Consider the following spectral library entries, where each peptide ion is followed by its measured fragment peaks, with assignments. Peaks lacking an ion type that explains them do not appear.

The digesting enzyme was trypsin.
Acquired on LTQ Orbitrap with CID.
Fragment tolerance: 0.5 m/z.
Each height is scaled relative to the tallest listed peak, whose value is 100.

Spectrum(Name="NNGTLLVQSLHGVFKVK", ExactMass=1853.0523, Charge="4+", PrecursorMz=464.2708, mz_array=np.array([381.8,414.9,455.4,500.2,501.2,508.1,543.1,572.1,596.4,597.3,613.4,614.4,621.7]), intensity_array=np.array([15,29,10,11,3,25,84,100,12,3,26,10,54]), label=["y10 3+","y11 3+","b9-H2O 2+ or y8-H2O 2+","b5","b5 13C","y9 2+","y15 3+","y10 2+","b6-NH3","b6-NH3 13C","b6","b6 13C","y11 2+"])
Match confidence: almost certain, 99%

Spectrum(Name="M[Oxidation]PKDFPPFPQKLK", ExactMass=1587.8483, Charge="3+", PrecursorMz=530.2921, mz_array=np.array([259.2,366.7,415.2,488.7,551.6,613.5,614.6,635.4,732.3,857.5,976.5]), intensity_array=np.array([72,25,37,91,100,63,16,9,8,26,9]), label=["y4 2+","b6 2+","b7 2+","b8 2+","y9 2+","y5","y5 13C","b5","b6","y7","b8"])
Match confidence: almost certain, 99%